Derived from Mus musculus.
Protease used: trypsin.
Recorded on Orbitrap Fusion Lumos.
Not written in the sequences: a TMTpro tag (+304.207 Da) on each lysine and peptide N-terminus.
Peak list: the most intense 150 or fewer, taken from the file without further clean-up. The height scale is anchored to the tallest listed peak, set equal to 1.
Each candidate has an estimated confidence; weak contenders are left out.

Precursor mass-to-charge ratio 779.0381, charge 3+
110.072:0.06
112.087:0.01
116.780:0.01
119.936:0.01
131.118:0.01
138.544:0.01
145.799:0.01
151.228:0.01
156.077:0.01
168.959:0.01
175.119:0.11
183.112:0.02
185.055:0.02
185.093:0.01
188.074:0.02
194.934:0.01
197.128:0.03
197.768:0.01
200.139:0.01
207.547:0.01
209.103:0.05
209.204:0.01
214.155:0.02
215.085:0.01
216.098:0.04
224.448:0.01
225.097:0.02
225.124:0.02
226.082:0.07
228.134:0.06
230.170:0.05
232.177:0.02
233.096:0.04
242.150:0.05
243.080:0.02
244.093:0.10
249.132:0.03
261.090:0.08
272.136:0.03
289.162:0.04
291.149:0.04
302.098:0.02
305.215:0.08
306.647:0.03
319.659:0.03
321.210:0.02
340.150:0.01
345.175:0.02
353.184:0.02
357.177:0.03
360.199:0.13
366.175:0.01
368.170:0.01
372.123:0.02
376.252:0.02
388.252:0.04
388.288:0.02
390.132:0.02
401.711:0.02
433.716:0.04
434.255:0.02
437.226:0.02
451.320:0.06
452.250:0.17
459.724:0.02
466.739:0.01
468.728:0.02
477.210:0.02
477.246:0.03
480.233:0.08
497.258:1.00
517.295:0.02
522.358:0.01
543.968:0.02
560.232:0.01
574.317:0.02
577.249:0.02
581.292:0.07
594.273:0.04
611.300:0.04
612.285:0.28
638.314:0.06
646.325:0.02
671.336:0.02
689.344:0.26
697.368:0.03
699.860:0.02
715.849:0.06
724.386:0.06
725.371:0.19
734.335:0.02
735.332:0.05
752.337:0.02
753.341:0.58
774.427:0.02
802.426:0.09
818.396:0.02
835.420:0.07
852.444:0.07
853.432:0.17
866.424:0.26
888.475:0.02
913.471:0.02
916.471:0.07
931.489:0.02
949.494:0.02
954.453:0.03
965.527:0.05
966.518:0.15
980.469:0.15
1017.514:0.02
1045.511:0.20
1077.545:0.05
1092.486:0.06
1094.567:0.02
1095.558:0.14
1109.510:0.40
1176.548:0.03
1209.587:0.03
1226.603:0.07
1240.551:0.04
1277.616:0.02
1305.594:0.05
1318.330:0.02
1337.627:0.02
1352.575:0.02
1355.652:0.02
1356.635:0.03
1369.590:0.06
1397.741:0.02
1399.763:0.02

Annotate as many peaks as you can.
110.072,immonium H
112.087,immonium R-NH3
175.119,y1+
200.139,internal LN-CO
209.103,internal HA
214.155,internal IQ-CO
216.098,internal NE-CO
226.082,internal NE-H2O
228.134,internal LN
233.096,internal EM-CO
242.150,internal IQ
243.080,internal EM-H2O
244.093,internal NE
249.132,y4++
261.090,internal EM
272.136,y2-NH3+
289.162,y2+
302.098,internal EGD
305.215,tag ion
306.647,y5++
357.177,internal LNE
360.199,y3+
366.175,internal LN(deam)H
372.123,internal EME-H2O
390.132,internal EME
452.250,b1+
480.233,y4-NH3+
497.258,y4+
517.295,b2-CH4SO+
574.317,b3-CH4SO+
581.292,b2+
612.285,y5+
638.314,b3+
689.344,b4-CH4SO+
725.371,y6+
753.341,b4+
802.426,b5-CH4SO+
853.432,y7+
866.424,b5+
916.471,b6-CH4SO+
949.494,y8-NH3+
966.518,y8+
980.469,b6+
1045.511,b7-CH4SO+
1077.545,y9-H2O+
1092.486,b7-NH3+
1095.558,y9+
1109.510,b7+
1176.548,b8-CH4SO+
1226.603,y10+
1240.551,b8+
1305.594,b9-CH4SO+
1337.627,y11-H2O+
1352.575,b9-NH3+
1369.590,b9+

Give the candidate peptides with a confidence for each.
M(ox)EGDLNEMEIQLN(deam)HANR
Match confidence: probable

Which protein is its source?
Myosin-4 (Myh4, Q5SX39), residues 1622 to 1638 (shared; other genes: 1).